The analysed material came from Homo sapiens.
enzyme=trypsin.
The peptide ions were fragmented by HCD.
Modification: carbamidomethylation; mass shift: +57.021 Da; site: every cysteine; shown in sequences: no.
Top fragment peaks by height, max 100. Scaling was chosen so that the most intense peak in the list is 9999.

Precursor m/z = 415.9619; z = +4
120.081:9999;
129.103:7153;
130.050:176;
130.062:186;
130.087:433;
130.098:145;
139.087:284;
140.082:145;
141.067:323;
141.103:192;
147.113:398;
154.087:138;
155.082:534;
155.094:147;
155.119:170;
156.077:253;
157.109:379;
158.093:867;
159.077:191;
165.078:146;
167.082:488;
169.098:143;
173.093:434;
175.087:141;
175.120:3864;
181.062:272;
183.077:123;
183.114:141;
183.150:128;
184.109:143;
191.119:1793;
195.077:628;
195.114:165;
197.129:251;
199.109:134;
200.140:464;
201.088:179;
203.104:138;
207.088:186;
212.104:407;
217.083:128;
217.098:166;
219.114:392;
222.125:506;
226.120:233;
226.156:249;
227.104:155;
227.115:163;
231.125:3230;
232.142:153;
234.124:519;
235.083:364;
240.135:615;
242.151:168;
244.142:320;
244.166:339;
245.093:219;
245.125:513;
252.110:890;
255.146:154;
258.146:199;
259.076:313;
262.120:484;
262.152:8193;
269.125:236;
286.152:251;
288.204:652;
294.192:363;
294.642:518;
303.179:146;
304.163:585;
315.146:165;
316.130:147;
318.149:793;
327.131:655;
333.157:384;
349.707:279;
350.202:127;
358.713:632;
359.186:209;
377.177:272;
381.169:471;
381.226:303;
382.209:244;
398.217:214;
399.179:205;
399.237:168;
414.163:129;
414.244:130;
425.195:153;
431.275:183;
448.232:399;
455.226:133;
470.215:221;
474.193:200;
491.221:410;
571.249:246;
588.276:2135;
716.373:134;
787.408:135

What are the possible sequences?
FAEKHNFAKPNDSR
Match confidence: confident

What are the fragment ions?
175.120: y1 | 262.152: y2 | 377.177: y3 | 491.221: y4 | 588.276: y5 | 294.642: y5^2 | 716.373: y6 | 787.408: y7 | 219.114: b2 | 157.109: y1-18 | 158.093: y1-17 | 244.142: y2-18 | 245.125: y2-17 | 474.193: y4-17 | 571.249: y5-17 | 191.119: a2 | 173.093: internal-AE-28 | 183.077: internal-AE-18 | 184.109: internal-PN-28 | 200.140: internal-AK | 201.088: internal-AE | 212.104: internal-PN | 226.156: internal-KP | 234.124: internal-NF-28 | 240.135: internal-EK-18 | 252.110: internal-HN | 258.146: internal-EK | 262.120: internal-NF | 327.131: internal-PND | 333.157: internal-NFA | 399.179: internal-HNF | 414.163: internal-PNDS | 455.226: internal-KPND | 470.215: internal-HNFA | 120.081: Imm-F

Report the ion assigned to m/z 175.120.
m/z 175.120 corresponds to y1, i.e. the last residue (R), charge 1+.

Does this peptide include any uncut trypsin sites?
Missed cleavages: 1; C-terminal to K4.

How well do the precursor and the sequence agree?
The deviation from the calculated m/z of 415.9602 is +4.1 ppm.

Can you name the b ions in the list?
b2.